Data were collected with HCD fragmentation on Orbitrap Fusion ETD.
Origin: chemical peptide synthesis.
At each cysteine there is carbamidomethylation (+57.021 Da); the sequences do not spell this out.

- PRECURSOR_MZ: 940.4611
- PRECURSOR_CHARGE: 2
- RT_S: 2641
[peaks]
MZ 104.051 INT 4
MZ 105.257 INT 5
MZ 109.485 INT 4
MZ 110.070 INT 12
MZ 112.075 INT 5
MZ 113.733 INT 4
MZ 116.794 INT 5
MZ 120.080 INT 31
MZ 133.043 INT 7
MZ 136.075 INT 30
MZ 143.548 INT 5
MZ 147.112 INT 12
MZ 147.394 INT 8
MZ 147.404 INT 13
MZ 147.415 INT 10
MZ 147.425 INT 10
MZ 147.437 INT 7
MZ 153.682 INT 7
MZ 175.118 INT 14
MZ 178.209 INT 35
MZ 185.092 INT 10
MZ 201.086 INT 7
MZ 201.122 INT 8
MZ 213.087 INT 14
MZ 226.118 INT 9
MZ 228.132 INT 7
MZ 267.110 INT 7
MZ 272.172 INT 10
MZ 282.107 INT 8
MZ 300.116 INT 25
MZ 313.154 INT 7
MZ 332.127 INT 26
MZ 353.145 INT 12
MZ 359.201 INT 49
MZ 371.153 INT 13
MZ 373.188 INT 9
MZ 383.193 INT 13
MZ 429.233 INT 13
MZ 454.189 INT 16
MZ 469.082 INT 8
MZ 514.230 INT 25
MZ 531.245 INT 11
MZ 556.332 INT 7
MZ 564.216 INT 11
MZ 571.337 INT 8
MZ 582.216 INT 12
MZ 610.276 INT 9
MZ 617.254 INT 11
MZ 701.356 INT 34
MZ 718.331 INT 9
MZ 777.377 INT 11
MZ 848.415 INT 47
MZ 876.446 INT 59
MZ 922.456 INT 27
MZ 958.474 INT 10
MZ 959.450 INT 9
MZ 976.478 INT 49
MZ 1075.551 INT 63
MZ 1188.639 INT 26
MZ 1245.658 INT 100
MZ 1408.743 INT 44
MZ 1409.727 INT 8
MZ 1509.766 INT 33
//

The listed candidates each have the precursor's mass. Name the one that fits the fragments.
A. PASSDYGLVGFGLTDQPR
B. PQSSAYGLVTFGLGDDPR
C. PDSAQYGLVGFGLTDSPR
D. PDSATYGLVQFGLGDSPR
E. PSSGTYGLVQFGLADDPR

PDSATYGLVQFGLGDSPR (D). Totals of matched b and y ions: 2 for A, 6 for B, 7 for C, 15 for D and 4 for E.

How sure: secure
Peaks accounted for: 120.080 = F immonium; 136.075 = Y immonium; 175.118 = y1; 185.092 = a2; 213.087 = b2; 228.132 = internal-VQ; 272.172 = y2; 282.107 = b3-H2O; 300.116 = b3; 353.145 = b4-H2O; 359.201 = y3; 371.153 = b4; 454.189 = b5-H2O; 514.230 = y5-NH3; 531.245 = y5; 617.254 = b6-H2O; 701.356 = y7; 848.415 = y8; 958.474 = y9-H2O; 959.450 = y9-NH3; 976.478 = y9; 1075.551 = y10; 1188.639 = y11; 1245.658 = y12; 1408.743 = y13; 1409.727 = y13+i; 1509.766 = y14